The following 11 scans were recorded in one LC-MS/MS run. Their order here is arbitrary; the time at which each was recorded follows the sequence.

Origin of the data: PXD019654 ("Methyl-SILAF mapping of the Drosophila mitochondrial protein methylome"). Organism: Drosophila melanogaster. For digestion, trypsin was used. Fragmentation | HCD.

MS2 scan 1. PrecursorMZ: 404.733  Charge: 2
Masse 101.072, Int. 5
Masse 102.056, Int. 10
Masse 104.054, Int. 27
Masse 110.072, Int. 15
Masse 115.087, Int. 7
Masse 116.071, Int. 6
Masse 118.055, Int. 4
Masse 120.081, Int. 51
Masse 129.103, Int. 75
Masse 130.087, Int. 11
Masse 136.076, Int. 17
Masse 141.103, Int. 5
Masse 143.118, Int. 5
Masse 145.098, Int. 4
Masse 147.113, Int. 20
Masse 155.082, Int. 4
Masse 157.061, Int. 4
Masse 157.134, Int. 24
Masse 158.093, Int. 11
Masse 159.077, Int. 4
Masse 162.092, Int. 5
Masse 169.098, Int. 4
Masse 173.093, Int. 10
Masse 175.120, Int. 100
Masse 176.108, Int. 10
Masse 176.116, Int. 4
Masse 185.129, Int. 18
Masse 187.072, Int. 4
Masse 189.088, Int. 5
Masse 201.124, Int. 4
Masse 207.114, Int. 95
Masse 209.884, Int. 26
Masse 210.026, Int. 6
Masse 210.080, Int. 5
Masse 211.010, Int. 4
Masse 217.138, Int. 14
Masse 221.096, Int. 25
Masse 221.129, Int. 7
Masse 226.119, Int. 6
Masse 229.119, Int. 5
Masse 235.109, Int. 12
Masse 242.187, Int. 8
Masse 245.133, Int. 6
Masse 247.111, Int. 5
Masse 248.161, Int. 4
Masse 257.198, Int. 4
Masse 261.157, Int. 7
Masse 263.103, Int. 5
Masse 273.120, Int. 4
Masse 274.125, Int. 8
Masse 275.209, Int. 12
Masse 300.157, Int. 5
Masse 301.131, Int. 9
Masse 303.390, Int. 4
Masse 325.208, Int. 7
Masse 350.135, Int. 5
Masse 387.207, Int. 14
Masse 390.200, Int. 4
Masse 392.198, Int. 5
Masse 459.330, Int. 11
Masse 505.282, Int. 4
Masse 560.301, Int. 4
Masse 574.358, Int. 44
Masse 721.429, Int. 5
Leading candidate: SFDALKK [0.98]
Ions assigned:
- a2, 207.11
- y1-H2O, 129.10
- imm F, 120.08
- y5, 574.36
- y1, 147.11
- b2, 235.11
- y2, 275.21
- y1-NH3, 130.09
- y4, 459.33
- b3, 350.14
- DAL internal, 300.16
- y6, 721.43
- y2-H2O, 257.20
tR = 53.6 min

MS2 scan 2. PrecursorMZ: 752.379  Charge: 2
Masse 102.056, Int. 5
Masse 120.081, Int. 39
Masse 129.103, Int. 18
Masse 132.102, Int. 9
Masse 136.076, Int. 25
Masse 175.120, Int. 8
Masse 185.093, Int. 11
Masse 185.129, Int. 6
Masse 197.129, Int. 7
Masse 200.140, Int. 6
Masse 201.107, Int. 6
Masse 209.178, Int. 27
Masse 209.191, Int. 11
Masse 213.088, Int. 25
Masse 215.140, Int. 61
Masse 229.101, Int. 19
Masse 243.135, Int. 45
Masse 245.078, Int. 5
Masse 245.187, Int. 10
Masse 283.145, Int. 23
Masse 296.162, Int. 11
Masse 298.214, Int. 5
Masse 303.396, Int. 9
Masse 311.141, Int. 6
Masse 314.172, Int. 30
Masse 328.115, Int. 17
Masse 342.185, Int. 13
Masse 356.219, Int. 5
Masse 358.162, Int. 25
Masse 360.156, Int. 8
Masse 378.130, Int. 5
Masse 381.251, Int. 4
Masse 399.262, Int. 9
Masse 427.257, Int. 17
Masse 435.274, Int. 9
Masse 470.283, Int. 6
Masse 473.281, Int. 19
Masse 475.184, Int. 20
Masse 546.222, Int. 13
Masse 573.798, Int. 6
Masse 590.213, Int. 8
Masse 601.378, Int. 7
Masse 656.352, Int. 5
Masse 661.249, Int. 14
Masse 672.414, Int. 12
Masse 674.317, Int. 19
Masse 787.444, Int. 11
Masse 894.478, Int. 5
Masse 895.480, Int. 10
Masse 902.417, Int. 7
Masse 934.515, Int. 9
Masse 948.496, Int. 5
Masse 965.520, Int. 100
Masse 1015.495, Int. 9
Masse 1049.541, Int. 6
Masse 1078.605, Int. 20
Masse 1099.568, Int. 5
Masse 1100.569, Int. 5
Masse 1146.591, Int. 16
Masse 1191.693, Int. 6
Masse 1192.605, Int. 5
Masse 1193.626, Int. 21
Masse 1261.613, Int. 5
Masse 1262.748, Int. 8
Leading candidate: LEDPDFDAKPMIL [0.99]
Ions assigned:
- a2, 215.14
- b2, 243.14
- imm F, 120.08
- b3, 358.16
- DPDF internal, 475.18
- y4, 473.28
- PDFDAK internal, 674.32
- DPD internal, 328.12
- y10, 1146.59
- PMI internal, 342.19
- PDFDA internal, 546.22
- y6, 672.41
- y7, 787.44
- y2, 245.19
- y1, 132.10
- y8, 934.52
- PDF internal, 360.16
- y5, 601.38
- y10²⁺, 573.80
- KPMI internal, 470.28
- y9, 1049.54
- DFD internal, 378.13
- y11, 1261.61
- imm E, 102.06
tR = 119.6 min

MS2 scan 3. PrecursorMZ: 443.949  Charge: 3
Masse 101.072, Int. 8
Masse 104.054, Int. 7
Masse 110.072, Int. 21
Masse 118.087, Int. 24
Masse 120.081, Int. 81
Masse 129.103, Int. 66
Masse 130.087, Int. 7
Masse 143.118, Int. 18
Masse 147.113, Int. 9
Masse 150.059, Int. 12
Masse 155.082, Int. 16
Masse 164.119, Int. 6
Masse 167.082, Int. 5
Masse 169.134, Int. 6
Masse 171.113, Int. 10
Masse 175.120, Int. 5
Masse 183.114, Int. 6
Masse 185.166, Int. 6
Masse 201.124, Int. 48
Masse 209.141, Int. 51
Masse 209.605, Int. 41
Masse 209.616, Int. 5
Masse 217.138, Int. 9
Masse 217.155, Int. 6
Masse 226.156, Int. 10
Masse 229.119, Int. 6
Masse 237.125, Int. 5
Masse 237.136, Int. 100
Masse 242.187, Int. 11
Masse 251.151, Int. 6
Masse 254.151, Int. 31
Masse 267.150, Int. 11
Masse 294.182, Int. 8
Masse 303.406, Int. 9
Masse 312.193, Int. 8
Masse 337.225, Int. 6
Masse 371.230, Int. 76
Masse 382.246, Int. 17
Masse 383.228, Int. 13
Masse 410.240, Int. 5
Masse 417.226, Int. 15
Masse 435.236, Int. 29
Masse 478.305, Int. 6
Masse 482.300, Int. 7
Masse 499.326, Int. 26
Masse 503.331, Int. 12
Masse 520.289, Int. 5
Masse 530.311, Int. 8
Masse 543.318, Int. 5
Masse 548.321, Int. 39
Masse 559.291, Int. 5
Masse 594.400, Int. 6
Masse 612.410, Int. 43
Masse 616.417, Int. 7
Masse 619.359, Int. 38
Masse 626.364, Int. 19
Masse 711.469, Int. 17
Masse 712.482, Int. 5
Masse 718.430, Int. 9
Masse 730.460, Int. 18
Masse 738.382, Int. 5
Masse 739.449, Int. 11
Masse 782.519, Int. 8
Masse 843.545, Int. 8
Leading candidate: HVPTLAVLKPGVV [0.99]
Ions assigned:
- b2, 237.14
- y4, 371.23
- a2, 209.14
- y6, 612.41
- b5, 548.32
- b6, 619.36
- PGV internal, 254.15
- b4, 435.24
- y5, 499.33
- y1, 118.09
- imm H, 110.07
- AV-CO internal, 143.12
- KPGV internal, 382.25
- PG internal, 155.08
- b4-H2O, 417.23
- PTLA internal, 383.23
- LK internal, 242.19
- KP internal, 226.16
- AV internal, 171.11
- b7, 718.43
- PTL internal, 312.19
- b5-H2O, 530.31
- y8, 782.52
- PTL-H2O internal, 294.18
- y5-NH3, 482.30
- y2, 217.16
tR = 103.6 min

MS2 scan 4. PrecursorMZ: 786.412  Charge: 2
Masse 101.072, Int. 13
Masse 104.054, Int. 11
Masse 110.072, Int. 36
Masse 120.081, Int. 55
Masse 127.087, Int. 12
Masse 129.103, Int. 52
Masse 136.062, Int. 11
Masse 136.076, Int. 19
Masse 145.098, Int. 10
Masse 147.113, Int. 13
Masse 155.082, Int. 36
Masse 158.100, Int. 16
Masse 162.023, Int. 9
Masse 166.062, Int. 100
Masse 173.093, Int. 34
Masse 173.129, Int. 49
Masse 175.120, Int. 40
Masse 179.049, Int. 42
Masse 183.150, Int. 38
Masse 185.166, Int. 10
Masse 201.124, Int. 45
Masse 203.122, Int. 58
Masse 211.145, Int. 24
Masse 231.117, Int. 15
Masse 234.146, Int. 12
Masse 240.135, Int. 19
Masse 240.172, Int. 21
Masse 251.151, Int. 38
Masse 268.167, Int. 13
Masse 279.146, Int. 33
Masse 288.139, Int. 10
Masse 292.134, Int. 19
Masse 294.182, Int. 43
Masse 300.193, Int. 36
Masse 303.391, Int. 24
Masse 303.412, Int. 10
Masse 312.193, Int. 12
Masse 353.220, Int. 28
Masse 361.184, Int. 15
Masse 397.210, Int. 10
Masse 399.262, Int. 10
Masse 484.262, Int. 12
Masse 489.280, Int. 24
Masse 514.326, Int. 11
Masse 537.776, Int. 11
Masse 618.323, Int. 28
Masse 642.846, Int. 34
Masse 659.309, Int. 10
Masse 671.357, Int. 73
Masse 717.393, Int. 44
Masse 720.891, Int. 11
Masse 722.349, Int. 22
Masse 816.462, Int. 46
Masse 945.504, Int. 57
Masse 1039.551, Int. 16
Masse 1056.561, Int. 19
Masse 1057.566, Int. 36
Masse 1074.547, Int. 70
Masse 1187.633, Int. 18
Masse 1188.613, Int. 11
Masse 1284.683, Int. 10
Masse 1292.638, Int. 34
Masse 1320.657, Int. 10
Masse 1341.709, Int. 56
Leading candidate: MVGPIEEVVEKADR [0.99]
Ions assigned:
- y12²⁺, 671.36
- y9, 1074.55
- a2, 203.12
- y8, 945.50
- y12, 1341.71
- y7, 816.46
- y6, 717.39
- y1, 175.12
- y11²⁺, 642.85
- y5, 618.32
- y4, 489.28
- y10, 1187.63
- b2, 231.12
- y3, 361.18
- GPI internal, 268.17
- imm M, 104.05
- y9²⁺, 537.78
- y13²⁺, 720.89
- GPIE internal, 397.21
- y11, 1284.68
- b3, 288.14
tR = 106.7 min

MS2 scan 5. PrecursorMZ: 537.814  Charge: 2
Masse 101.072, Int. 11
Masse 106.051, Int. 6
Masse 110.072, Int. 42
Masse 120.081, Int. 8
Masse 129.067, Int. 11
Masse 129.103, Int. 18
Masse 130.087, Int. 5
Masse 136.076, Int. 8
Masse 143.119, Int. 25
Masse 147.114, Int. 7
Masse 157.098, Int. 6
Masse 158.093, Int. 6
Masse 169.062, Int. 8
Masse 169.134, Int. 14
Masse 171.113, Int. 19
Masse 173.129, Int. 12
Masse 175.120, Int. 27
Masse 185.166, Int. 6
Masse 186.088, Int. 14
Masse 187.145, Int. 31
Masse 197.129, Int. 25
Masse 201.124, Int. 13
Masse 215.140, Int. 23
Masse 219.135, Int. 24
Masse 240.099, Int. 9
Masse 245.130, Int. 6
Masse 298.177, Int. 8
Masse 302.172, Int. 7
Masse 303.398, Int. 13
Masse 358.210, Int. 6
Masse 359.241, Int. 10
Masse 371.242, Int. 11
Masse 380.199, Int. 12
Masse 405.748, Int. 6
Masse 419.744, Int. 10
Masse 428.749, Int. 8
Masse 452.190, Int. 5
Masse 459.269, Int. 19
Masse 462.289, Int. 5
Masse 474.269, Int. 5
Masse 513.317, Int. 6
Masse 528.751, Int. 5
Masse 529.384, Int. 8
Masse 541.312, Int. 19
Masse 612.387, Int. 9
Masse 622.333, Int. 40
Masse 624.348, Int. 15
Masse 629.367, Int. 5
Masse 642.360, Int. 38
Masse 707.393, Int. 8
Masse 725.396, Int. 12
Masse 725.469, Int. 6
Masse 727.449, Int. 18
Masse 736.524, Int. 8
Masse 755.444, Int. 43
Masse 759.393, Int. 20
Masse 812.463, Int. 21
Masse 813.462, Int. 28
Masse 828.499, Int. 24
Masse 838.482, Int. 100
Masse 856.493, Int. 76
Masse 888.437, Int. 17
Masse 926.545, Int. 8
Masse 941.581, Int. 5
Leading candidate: LRDGVTLTLS [0.99]
Ions assigned:
- b8-H2O, 838.48
- b8, 856.49
- b7, 755.44
- b6, 642.36
- y2, 219.14
- a8, 828.50
- b5, 541.31
- a7, 727.45
- b6-H2O, 624.35
- y2-H2O, 201.12
- b8-H2O²⁺, 419.74
- b8²⁺, 428.75
- y3-H2O, 302.17
- a5, 513.32
- y1, 106.05
tR = 91.8 min

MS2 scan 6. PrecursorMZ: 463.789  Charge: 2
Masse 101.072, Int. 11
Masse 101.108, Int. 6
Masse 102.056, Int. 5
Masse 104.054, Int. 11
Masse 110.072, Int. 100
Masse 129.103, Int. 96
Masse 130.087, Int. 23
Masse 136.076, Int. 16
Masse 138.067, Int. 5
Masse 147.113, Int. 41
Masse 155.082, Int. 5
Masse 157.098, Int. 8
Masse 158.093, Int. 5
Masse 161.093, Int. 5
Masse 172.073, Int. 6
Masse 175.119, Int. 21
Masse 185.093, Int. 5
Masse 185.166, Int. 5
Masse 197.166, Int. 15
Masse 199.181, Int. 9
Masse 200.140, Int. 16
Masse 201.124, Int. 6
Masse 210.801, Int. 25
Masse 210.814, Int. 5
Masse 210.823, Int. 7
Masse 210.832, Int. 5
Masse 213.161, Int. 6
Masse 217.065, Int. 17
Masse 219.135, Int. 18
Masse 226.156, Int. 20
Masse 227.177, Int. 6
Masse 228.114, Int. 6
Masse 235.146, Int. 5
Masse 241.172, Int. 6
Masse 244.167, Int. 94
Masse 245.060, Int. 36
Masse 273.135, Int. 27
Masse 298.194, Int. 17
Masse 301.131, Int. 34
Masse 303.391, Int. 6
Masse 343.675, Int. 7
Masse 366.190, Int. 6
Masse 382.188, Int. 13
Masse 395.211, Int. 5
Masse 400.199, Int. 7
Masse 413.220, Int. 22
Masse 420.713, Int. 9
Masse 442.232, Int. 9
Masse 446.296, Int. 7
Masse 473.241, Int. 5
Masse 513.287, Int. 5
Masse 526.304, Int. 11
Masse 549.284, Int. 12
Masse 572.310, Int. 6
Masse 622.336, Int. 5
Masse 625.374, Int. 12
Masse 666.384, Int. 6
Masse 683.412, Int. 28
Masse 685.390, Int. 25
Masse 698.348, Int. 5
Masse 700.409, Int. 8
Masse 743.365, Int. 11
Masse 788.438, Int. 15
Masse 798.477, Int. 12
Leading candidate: KILVNDPK [0.99]
Ions assigned:
- y1-H2O, 129.10
- y2, 244.17
- y1, 147.11
- b6, 683.41
- y6, 685.39
- y1-NH3, 130.09
- y2-H2O, 226.16
- y7, 798.48
- LVND internal, 442.23
- b6-NH3, 666.38
- a1, 101.11
- y5, 572.31
- y4-H2O²⁺, 228.11
- y4, 473.24
tR = 48.9 min

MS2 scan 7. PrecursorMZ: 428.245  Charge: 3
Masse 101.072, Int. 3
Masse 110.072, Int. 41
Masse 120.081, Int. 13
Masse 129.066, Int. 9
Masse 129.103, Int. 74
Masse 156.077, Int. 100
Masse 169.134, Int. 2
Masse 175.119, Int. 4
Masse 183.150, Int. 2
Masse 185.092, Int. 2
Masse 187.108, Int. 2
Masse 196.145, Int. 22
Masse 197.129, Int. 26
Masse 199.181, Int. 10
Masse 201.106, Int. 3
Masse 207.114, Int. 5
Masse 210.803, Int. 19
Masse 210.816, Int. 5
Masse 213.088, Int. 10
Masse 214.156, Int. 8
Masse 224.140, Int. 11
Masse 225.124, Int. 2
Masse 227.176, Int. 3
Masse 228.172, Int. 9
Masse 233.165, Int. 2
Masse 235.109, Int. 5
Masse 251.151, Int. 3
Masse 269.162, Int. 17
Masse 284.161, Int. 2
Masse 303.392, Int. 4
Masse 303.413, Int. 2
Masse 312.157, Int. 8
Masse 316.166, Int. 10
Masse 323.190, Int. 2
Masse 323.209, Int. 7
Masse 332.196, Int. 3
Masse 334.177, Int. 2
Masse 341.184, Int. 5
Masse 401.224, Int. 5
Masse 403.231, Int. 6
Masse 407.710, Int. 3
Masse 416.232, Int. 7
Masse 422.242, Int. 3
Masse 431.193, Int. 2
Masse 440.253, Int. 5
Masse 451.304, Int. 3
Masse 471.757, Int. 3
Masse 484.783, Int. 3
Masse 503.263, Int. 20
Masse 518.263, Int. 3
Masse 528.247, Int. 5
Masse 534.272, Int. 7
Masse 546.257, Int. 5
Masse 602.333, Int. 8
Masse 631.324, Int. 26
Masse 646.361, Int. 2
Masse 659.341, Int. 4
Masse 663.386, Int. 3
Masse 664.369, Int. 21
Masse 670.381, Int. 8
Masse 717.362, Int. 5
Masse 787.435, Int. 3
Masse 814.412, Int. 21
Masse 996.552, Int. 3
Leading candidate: QIVKPDVSFIH [0.99]
Ions assigned:
- y1, 156.08
- imm H, 110.07
- y7, 814.41
- b6-NH3, 664.37
- y4, 503.26
- y2, 269.16
- imm F, 120.08
- b2-H2O, 224.14
- VSF-H2O internal, 316.17
- PD internal, 213.09
- VK internal, 228.17
- a2, 214.16
- y5, 602.33
- PDV internal, 312.16
- y3, 416.23
- b3-H2O, 323.21
- SF-CO internal, 207.11
- SF internal, 235.11
- PDVSF internal, 546.26
- KPD internal, 341.18
- VKPD internal, 440.25
- y6, 717.36
- PDVSFI internal, 659.34
- y7²⁺, 407.71
- y2-H2O, 251.15
- b4-H2O, 451.30
- b6-H2O²⁺, 332.20
- parent-H2O³⁺, 422.24
- y8²⁺, 471.76
- b9-H2O, 996.55
- a1, 101.07
- b6-H2O, 663.39
- PD-CO internal, 185.09
- b2-NH3, 225.12
- VSF internal, 334.18
- VS internal, 187.11
tR = 91.1 min

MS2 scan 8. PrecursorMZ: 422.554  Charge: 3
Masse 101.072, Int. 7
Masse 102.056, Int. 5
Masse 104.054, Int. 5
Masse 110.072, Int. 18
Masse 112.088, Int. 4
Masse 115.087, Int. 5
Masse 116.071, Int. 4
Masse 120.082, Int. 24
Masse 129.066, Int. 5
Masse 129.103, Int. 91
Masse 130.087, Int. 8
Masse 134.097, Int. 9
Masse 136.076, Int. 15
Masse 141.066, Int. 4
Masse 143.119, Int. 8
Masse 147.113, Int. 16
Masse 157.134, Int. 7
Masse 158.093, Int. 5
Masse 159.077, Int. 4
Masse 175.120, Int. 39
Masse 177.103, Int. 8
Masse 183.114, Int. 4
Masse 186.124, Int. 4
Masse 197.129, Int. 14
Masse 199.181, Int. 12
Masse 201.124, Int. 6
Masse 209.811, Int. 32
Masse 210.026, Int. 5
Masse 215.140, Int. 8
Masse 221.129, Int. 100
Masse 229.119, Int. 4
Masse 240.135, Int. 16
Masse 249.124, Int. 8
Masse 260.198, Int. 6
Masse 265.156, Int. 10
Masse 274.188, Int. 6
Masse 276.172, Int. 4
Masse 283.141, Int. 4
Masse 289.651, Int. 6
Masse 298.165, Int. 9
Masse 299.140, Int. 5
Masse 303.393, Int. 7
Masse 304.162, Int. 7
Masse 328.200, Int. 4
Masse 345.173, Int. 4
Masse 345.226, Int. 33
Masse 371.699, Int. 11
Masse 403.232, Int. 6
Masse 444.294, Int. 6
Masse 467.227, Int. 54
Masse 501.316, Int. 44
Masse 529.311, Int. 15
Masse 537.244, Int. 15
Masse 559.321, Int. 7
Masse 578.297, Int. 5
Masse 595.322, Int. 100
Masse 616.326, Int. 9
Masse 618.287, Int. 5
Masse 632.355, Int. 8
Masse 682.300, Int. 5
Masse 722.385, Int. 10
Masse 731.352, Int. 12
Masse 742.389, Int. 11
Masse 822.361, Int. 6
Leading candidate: NVHEGPMGVGIR [0.99]
Ions assigned:
- y5, 501.32
- y1, 175.12
- y3, 345.23
- imm H, 110.07
- b5, 537.24
- y6, 632.36
- b8, 822.36
- y4, 444.29
- imm M, 104.05
- y1-NH3, 158.09
- imm E, 102.06
- imm R-NH3, 112.09
- y3-NH3, 328.20
- a2, 186.12
tR = 68.9 min

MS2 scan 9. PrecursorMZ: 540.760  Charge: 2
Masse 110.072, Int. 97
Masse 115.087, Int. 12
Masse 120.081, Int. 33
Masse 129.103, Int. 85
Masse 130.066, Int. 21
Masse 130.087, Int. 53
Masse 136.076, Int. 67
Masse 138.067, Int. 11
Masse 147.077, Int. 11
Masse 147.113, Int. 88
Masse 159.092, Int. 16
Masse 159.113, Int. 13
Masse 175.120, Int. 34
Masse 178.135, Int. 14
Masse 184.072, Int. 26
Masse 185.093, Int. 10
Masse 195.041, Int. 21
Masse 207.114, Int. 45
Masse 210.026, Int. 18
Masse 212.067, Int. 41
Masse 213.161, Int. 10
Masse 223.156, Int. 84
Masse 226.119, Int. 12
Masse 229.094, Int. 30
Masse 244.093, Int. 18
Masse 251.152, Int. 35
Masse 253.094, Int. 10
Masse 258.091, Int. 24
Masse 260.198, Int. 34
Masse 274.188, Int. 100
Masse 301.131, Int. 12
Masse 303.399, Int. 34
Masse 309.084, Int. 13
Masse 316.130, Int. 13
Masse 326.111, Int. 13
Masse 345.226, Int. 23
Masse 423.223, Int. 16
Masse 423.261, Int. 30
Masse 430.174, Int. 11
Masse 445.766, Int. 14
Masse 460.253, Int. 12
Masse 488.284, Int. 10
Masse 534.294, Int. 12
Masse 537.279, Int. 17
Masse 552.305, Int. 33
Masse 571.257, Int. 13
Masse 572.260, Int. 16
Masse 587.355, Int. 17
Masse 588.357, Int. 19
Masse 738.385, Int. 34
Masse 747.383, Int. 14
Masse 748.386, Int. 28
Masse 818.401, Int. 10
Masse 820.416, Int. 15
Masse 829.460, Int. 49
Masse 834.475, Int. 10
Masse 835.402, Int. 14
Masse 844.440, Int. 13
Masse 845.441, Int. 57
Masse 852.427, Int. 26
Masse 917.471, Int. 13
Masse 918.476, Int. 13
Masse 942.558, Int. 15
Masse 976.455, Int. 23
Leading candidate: NNNWEYIK [0.99]
Ions assigned:
- y1, 147.11
- y1-H2O, 129.10
- imm Y, 136.08
- y1-NH3, 130.09
- b2-NH3, 212.07
- y5, 738.39
- y2, 260.20
- y4, 552.31
- b2, 229.09
- y3, 423.26
- y6, 852.43
- imm W, 159.09
- y6-NH3, 835.40
- b3-NH3, 326.11
- y4-H2O, 534.29
- NWE internal, 430.17
tR = 79.7 min

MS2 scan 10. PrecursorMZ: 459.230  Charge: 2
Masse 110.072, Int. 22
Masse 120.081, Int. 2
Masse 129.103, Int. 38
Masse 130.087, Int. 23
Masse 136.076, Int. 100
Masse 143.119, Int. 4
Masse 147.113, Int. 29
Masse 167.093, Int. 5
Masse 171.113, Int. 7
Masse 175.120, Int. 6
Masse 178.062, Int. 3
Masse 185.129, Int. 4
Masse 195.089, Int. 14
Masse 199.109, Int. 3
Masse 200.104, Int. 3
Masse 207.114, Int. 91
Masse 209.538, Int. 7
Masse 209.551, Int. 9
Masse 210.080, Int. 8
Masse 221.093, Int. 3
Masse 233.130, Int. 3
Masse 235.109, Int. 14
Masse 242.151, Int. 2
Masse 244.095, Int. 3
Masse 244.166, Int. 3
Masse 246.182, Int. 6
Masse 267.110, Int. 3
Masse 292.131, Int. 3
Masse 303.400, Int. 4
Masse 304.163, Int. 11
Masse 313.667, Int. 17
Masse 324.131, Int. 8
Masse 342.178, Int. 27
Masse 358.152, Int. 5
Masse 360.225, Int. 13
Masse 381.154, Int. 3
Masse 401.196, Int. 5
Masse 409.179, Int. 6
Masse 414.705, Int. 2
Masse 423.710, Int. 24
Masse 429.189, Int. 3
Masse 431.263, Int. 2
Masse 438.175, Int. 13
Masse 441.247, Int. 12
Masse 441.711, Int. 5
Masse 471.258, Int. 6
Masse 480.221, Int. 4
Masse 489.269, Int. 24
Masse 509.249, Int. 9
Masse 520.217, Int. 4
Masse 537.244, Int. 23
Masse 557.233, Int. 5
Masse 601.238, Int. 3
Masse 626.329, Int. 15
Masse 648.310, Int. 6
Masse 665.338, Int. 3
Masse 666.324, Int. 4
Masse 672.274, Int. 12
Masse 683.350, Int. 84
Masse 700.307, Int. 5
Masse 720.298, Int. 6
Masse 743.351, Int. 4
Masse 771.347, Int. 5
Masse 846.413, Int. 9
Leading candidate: AYGHENVK [0.99]
Ions assigned:
- imm Y, 136.08
- a2, 207.11
- y6, 683.35
- y1-H2O, 129.10
- y1, 147.11
- y6²⁺, 342.18
- y7²⁺, 423.71
- y4, 489.27
- y1-NH3, 130.09
- imm H, 110.07
- y5²⁺, 313.67
- y5, 626.33
- GH internal, 195.09
- b2, 235.11
- y3, 360.23
- GHEN internal, 438.18
- b6, 672.27
- y7, 846.41
- GHE internal, 324.13
- y2, 246.18
- y4-H2O, 471.26
- YGH internal, 358.15
- GH-CO internal, 167.09
- a4, 401.20
- b7, 771.35
- HENV internal, 480.22
- y6-NH3, 666.32
- a7, 743.35
- HEN internal, 381.15
- y6-H2O, 665.34
- b4, 429.19
- HE internal, 267.11
- EN internal, 244.10
- b3, 292.13
- YG internal, 221.09
- y7-H2O²⁺, 414.71
tR = 42.8 min

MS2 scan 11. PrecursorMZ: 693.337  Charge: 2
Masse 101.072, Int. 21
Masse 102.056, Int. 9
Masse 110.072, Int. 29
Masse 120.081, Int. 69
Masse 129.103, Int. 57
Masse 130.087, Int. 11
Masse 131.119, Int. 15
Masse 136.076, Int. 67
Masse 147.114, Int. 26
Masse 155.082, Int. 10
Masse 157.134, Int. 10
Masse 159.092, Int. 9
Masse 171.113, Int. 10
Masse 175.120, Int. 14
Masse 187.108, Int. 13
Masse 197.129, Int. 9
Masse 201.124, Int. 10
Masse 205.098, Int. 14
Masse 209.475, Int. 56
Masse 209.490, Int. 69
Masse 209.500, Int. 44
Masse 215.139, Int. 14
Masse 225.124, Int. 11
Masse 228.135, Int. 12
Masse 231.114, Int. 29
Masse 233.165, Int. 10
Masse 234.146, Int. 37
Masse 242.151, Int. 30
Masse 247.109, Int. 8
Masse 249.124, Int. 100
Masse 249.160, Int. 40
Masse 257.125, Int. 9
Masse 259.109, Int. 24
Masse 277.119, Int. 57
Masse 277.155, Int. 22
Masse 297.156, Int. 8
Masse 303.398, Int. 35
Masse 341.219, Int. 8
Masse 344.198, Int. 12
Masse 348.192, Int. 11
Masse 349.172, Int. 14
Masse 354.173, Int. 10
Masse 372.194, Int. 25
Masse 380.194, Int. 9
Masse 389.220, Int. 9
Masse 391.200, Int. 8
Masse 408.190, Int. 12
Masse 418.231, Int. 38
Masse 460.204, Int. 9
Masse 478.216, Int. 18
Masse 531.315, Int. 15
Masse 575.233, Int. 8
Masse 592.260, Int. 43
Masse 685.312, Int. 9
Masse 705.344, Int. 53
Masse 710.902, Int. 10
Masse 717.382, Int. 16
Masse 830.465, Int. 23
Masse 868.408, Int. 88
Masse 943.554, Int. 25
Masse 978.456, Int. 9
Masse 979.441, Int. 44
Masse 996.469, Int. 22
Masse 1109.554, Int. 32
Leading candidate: EFLQYLNEDSK [0.99]
Ions assigned:
- a2, 249.12
- y7, 868.41
- imm F, 120.08
- imm Y, 136.08
- y1-H2O, 129.10
- b2, 277.12
- y6, 705.34
- y8-NH3, 979.44
- y5, 592.26
- YL-CO internal, 249.16
- y2, 234.15
- y9, 1109.55
- LQ internal, 242.15
- y1, 147.11
- b3-H2O, 372.19
- b2-H2O, 259.11
- YL internal, 277.16
- y8, 996.47
- imm Q, 101.07
- y4, 478.22
- y3, 349.17
- LN internal, 228.14
- y1-NH3, 130.09
- FLQ internal, 389.22
- a1, 102.06
- y8-H2O, 978.46
- y4-H2O, 460.20
- YLN internal, 391.20
- y5-NH3, 575.23
tR = 102.7 min